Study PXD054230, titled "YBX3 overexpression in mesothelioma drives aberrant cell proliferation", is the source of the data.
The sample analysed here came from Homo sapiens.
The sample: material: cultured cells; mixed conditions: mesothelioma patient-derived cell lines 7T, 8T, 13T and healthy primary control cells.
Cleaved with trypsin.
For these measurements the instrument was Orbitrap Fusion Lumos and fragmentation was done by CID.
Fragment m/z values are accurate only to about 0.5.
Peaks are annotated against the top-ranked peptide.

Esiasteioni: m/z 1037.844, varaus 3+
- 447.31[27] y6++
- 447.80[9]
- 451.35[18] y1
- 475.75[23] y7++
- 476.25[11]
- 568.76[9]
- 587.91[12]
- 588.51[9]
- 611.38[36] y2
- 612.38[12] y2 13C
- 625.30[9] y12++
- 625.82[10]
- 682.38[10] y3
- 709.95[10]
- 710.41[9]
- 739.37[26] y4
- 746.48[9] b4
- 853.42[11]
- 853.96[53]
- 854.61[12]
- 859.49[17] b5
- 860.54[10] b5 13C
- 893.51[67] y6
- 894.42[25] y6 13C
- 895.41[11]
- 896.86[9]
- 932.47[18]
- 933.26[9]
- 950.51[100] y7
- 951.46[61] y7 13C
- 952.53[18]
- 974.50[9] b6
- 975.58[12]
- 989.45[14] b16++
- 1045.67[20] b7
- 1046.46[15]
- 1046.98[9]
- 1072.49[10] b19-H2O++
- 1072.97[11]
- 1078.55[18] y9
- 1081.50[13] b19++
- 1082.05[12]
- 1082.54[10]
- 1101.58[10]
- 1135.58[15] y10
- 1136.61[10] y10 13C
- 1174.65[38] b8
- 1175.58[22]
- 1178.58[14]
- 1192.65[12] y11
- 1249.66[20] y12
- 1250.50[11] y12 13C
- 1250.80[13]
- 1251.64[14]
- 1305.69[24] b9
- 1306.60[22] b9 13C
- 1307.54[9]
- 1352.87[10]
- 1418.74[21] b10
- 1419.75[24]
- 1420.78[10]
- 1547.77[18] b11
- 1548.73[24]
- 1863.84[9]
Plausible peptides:
  (+304.21)-LQEALDAEMLEDEAGGGGAGPGGAC(+57.02)K(+304.21): 99%
Mods: a TMTpro tag on the N-terminus, carbamidomethylation on C25 and a TMTpro tag on K26; Elemental formula: C117[13C]14H213N31[15N]4O47S2; Theoretical neutral mass: 3110.5146 Da; Backbone bonds with an ion: 18 of 25; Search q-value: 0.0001; Taxon: Homo sapiens; Observed mass: 3110.510 Da